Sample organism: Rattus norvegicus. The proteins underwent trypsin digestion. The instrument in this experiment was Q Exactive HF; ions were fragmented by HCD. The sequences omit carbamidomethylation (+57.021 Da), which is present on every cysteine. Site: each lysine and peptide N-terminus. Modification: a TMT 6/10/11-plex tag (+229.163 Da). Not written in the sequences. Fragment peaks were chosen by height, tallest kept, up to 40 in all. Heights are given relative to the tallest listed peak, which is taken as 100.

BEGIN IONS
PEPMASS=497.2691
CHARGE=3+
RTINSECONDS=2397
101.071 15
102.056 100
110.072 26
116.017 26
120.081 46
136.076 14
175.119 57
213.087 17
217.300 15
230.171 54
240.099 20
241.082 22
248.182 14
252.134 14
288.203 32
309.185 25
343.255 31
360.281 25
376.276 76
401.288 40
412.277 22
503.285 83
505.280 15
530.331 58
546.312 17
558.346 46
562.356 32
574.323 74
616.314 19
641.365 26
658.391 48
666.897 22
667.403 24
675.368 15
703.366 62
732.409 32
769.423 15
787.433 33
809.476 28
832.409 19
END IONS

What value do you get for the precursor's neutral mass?
1488.785 Da, obtained as 3 × (m/z − 1.00728).

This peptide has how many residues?
10 residues in total.

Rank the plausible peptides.
LCAEEQELLR (confidence 99%)

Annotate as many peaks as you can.
175.12 y1 | 288.20 y2 | 401.29 y3 | 530.33 y4 | 658.39 y5 | 787.43 y6 | 343.26 b1 | 503.29 b2 | 574.32 b3 | 703.37 b4 | 832.41 b5 | 641.37 y5-NH3 | 769.42 y6-H2O | 675.37 a4 | 101.07 Q immonium | 102.06 E immonium | 230.17 cleaved tag

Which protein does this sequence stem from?
CDC16 cell division cycle 16 homolog (S. cerevisiae) (Cdc16, Q4V884), residues 193 to 202.

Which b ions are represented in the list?
b1, b2, b3, b4 and b5.